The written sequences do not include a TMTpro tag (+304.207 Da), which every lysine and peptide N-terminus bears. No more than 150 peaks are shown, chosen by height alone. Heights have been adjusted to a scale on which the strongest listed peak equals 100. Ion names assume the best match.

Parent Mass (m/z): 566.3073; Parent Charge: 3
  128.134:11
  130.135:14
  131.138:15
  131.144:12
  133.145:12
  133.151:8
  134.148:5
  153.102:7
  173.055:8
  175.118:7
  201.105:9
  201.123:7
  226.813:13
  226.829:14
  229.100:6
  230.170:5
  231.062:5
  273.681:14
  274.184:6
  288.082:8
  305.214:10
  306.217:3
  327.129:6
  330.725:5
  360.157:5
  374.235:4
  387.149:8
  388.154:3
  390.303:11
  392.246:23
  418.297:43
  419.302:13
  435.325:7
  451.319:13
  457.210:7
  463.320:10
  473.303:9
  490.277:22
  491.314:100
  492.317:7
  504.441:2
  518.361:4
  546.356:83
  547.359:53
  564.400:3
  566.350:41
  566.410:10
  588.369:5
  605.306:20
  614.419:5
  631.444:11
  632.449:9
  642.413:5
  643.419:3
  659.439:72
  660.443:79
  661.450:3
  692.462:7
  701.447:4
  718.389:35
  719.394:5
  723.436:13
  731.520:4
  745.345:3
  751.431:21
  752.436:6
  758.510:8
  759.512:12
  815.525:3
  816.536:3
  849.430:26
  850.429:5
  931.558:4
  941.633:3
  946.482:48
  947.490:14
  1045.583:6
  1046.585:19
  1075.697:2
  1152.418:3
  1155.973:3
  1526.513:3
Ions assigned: reporter ion = 128.134 | reporter ion = 130.135 | reporter ion = 131.138 | reporter ion = 131.144 | reporter ion = 133.145 | reporter ion = 133.151 | reporter ion = 134.148 | y1 = 175.118 | whole tag = 305.214 | whole tag M+1 = 306.217 | MLD internal = 360.157 | b1 = 392.246 | PMLD internal = 457.210 | a2 = 463.320 | b2-H2O = 473.303 | y4 = 490.277 | b2 = 491.314 | b2 M+1 = 492.317 | b3 = 588.369 | y5 = 605.306 | y6 = 718.389 | y6 M+1 = 719.394 | a4 = 723.436 | b4 = 751.431 | b4 M+1 = 752.436 | y7 = 849.430 | y7 M+1 = 850.429 | y8 = 946.482 | y8 M+1 = 947.490
Sequence: SVPYPMLDMIAR (confidence 0.99)
Formula: C70[13C]7H126N16[15N]2O20S2
Cleavages seen: 9 of 11
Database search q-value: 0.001
Measured neutral mass: 1695.900 Da
Order taken from the database: M9-A11

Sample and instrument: The protease here was trypsin. For these measurements the instrument was Orbitrap Fusion Lumos.